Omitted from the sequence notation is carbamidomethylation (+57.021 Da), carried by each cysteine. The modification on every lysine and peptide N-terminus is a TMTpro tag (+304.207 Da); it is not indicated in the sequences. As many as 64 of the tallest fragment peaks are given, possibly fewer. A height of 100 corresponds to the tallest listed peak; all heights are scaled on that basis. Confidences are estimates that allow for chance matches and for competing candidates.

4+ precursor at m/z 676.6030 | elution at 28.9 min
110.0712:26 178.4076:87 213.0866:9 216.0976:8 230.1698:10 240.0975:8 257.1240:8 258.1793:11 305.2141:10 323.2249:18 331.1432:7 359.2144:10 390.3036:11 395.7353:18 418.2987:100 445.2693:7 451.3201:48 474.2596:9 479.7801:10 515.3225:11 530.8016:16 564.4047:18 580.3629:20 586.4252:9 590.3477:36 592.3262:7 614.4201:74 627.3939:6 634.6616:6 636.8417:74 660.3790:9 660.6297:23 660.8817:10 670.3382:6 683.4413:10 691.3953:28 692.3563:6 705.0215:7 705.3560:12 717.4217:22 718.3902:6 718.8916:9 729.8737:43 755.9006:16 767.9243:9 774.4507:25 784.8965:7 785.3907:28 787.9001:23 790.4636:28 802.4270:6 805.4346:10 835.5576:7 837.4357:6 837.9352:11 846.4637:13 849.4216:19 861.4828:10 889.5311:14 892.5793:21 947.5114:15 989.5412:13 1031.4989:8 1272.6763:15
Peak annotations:
418.30	b(1)
636.84	y(8)²⁺
614.42	b(3)
451.32	y(1)
729.87	y(10)²⁺
785.39	y(11)-NH3²⁺
110.07	immonium H
774.45	b(4)
717.42	y(3)
580.36	y(2)
849.42	y(12)-NH3²⁺
530.80	y(6)²⁺
1272.68	y(8)
947.51	y(5)
846.46	y(4)
989.54	b(6)
390.30	a(1)
861.48	b(5)
359.21	y(3)²⁺
305.21	intact tag
213.09	internal PD
586.43	a(3)
474.26	y(5)²⁺
257.12	internal QQ
216.10	internal SQ
784.90	y(11)-H2O²⁺
692.36	y(9)-H2O²⁺
Sequences that fit:
1. LPVCSQQQGEPDLTEHEK	confident
Calculated mass: 2702.3831 Da
Matched intensity: 55%
Bond coverage: 13 of 17
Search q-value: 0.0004
Protein match: Coiled-coil domain-containing protein 97 (CCDC97, Q96F63)
Position in protein: 75-92
Organism: Homo sapiens
Precursor neutral mass: 2702.383 Da
Order not fixed by the main ion series: P2-V3, G9-E10, P11-D12

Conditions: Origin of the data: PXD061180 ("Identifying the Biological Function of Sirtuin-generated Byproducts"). organism=Homo sapiens. Conditions of this sample: strain: HCT116; material: cell lysate; extract: soluble fraction after 48-58 °C heat gradient; multiplexed treatments: water control, O-acetyl-ADP-ribose, ADP-ribose, nicotinamide, NAD, AMP (1 mM each). Protease: trypsin. Instrument = Orbitrap Fusion Lumos; fragmentation = HCD.